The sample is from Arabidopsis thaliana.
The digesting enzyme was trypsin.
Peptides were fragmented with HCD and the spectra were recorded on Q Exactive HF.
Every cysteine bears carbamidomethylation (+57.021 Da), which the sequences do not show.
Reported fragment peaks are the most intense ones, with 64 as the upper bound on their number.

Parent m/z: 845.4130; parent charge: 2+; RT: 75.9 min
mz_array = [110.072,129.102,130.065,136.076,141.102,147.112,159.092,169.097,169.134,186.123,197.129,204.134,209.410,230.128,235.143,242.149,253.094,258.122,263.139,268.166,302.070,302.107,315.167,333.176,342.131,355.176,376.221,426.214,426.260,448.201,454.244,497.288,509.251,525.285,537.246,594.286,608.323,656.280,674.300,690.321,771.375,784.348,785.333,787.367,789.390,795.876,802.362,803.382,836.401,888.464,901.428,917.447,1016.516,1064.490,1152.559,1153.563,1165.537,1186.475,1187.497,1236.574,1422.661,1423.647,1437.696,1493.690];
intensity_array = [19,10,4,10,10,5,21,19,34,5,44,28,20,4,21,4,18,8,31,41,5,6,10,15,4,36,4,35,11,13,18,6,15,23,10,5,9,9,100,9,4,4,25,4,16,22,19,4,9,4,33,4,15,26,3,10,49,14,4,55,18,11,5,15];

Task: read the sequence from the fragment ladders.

For precursor m/z 845.4130 and charge 2+: neutral mass 1688.811 Da.

With water plus a proton (19.018) as the starting point, the y ladder from the C-terminus reads:
y1 147.112: +128.094 = K
y2 204.134: +57.022 = G
y3 333.176: +129.042 = E
y4 448.201: +115.025 = D
y6 674.300: +226.099 = possibly E + P
y7 802.362: +128.062 = Q
y8 901.428: +99.066 = V
y9 1064.490: +163.062 = Y
y10 1165.537: +101.047 = T
y11 1236.574: +71.037 = A
y12 1422.661: +186.087 = W
y13 1493.690: +71.029 = A
Final y -> MH+: 196.13 = possibly P + V

From the N-terminus, the b series, with one proton (1.007) as its origin:
b2 197.129: +196.122 = possibly P + V
b3 268.166: +71.037 = A
b4 454.244: +186.078 = W
b5 525.285: +71.041 = A
b7 789.390: +264.105 = possibly T + Y
b8 888.464: +99.074 = V
b9 1016.516: +128.052 = Q

Putting the steps together: <196.122>AWATYVQ<226.099>DEGK. This is not a full sequence.

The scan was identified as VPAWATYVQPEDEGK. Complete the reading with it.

- VP: calculated 196.121, observed 196.122
- PE: calculated 226.095, observed 226.099
Peptide mass: 1688.805 Da (calculated).

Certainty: 99%
Peak assignments: 129.102 y(1)-18 | 136.076 imm(Y) | 141.102 internal-PA-28 | 147.112 y(1) | 159.092 imm(W) | 169.097 internal-PA | 169.134 a(2) | 186.123 y(2)-18 | 197.129 b(2) | 204.134 y(2) | 230.128 internal-AW-28 | 235.143 internal-YV-28 | 258.122 internal-AW | 263.139 internal-YV | 268.166 b(3) | 315.167 y(3)-18 | 333.176 y(3) | 342.131 internal-PED | 355.176 internal-PAW | 426.214 internal-PAWA | 448.201 y(4) | 454.244 b(4) | 497.288 a(5) | 525.285 b(5) | 608.323 b(6)-18 | 656.280 y(6)-18 | 674.300 y(6) | 690.321 internal-PAWATY | 771.375 b(7)-18 | 784.348 y(7)-18 | 785.333 y(7)-17 | 787.367 y(14)-17(2+) | 789.390 b(7) | 795.876 y(14)(2+) | 802.362 y(7) | 836.401 p-18(2+) | 888.464 b(8) | 901.428 y(8) | 1016.516 b(9) | 1064.490 y(9) | 1165.537 y(10) | 1236.574 y(11) | 1422.661 y(12) | 1493.690 y(13)